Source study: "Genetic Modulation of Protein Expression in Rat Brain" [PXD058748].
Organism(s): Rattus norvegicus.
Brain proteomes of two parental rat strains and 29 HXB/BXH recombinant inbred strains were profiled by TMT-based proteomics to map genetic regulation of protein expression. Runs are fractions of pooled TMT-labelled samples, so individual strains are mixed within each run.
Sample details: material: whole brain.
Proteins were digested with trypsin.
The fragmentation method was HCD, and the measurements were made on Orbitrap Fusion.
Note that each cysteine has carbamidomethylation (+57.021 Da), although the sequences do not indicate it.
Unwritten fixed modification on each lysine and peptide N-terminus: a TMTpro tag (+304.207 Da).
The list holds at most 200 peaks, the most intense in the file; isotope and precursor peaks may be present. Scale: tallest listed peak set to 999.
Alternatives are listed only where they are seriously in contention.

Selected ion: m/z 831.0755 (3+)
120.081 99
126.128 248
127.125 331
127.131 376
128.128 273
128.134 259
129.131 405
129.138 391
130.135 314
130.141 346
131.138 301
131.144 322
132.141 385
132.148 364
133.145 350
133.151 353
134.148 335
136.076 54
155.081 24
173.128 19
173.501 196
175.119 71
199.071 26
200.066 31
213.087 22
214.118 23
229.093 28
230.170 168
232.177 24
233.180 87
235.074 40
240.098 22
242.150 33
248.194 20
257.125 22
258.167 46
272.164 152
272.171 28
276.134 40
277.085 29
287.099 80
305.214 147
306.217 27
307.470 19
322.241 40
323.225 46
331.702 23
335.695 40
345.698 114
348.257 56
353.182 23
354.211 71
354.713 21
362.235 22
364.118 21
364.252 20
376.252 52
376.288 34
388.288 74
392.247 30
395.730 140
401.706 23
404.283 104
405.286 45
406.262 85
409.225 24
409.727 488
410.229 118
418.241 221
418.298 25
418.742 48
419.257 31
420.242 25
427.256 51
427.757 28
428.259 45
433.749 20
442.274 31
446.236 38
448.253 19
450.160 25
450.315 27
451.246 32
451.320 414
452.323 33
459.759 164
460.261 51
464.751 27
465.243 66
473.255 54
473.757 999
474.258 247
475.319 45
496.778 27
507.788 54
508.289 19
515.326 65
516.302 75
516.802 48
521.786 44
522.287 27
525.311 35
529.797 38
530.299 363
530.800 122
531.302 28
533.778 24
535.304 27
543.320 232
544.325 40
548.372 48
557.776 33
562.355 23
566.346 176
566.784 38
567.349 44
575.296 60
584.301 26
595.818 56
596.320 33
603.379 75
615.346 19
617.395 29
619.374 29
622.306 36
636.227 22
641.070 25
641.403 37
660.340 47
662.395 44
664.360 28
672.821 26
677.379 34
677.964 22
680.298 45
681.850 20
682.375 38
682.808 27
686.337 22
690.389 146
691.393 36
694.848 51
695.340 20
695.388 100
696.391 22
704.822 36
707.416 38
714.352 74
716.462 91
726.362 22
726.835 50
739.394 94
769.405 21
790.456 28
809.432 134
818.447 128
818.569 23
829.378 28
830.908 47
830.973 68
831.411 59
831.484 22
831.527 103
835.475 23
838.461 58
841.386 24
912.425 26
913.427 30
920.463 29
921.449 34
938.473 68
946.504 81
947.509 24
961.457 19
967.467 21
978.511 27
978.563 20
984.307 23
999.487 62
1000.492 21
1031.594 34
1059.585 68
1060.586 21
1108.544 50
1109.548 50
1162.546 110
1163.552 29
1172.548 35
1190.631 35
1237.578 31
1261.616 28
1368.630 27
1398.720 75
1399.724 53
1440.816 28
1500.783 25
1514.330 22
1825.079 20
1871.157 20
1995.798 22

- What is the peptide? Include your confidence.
  THFQQLMESM(ox)ENEDK (secure)

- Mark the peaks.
  120.081 F immonium; 126.128 tag reporter; 127.125 tag reporter; 127.131 tag reporter; 128.128 tag reporter; 128.134 tag reporter; 129.131 tag reporter; 129.138 tag reporter; 130.135 tag reporter; 130.141 tag reporter; 131.138 tag reporter; 131.144 tag reporter; 132.141 tag reporter; 132.148 tag reporter; 133.145 tag reporter; 133.151 tag reporter; 134.148 tag reporter; 235.074 internal SM(ox); 242.150 internal QL; 257.125 internal QQ; 272.164 b2++; 276.134 internal FQ; 277.085 internal M(ox)E; 305.214 intact tag; 306.217 intact tag M+1; 345.698 b3++; 364.118 internal ESM(ox); 406.262 b1; 409.727 b4++; 410.229 b4++ M+1; 451.320 y1; 452.323 y1 M+1; 464.751 b5-H2O++; 465.243 b5-NH3++; 473.757 b5++; 474.258 b5++ M+1; 515.326 a2; 521.786 b6-NH3++; 522.287 b6-NH3++ M+1; 525.311 b2-H2O; 530.299 b6++; 530.800 b6++ M+1; 531.302 b6++ M+2; 543.320 b2; 544.325 b2 M+1; 566.346 y2; 567.349 y2 M+1; 595.818 b7++; 596.320 b7++ M+1; 660.340 b8++; 662.395 a3; 677.379 y3-H2O; 690.389 b3; 691.393 b3 M+1; 694.848 b9-H2O++; 695.340 b9-NH3++; 695.388 y3; 696.391 y3 M+1; 790.456 a4; 809.432 y4; 818.447 b4; 920.463 y5-H2O; 921.449 y5-NH3; 938.473 y5; 946.504 b5; 947.509 b5 M+1; 1031.594 a6; 1059.585 b6; 1060.586 b6 M+1; 1108.544 y7-CH4SO; 1109.548 y7-CH4SO M+1; 1172.548 y7; 1190.631 b7; 1237.578 y8-CH4SO; 1368.630 y9-CH4SO

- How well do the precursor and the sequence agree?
  Computed m/z 831.0745, giving +1.2 ppm error.

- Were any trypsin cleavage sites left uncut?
  Missed sites: 0.

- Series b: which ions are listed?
  b1, b2, b3, b4, b5, b6, b7 and b8.

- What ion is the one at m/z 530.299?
  The annotation at m/z 530.299 is b6++, which stands for the first 6 residues (THFQQL), charge 2+.